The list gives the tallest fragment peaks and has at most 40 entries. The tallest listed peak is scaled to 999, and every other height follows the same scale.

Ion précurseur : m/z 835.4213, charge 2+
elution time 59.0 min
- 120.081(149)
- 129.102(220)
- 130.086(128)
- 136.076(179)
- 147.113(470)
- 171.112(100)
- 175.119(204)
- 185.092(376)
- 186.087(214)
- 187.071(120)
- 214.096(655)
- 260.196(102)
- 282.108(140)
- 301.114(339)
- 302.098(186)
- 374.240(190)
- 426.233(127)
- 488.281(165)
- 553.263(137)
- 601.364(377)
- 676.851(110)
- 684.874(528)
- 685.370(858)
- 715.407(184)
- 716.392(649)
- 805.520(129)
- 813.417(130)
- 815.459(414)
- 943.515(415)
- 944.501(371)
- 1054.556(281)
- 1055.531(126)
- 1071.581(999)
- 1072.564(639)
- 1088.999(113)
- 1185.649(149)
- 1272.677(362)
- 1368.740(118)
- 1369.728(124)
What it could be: {"ANDPSLQEVN[+0.9840]LNNIK": "very strong, 98%"}
Modifications: deamidation on N10
Calculated monoisotopic mass: 1668.8319 Da
Precursor mass error: -2.3 ppm
Explained intensity: 60%
Backbone bonds with an ion: 13 of 14
Protein match: Tropomodulin-2 (Tmod2, Q9JKK7)
Protein's organism: Mus musculus
Order taken from the database: A1-N2
Assigned peaks: 147.11 (y_1), 260.20 (y_2), 374.24 (y_3), 488.28 (y_4), 601.36 (y_5), 716.39 (y_6), 815.46 (y_7), 944.50 (y_8), 1072.56 (y_9), 1185.65 (y_10), 1272.68 (y_11), 1369.73 (y_12), 685.37 (y_12²⁺), 186.09 (b_2), 301.11 (b_3), 129.10 (y_1-H2O), 130.09 (y_1-NH3), 1054.56 (y_9-H2O), 1055.53 (y_9-NH3), 676.85 (y_12-NH3²⁺), 185.09 (int. PS), 426.23 (int. PSLQ)

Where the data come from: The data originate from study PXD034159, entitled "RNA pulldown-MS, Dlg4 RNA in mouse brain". Sample origin: Mus musculus. Conditions of this sample: material: brain lysate; extract: RNA pulldown eluate (biotin elution). Digestion was done with trypsin. Instrument | Q Exactive HF.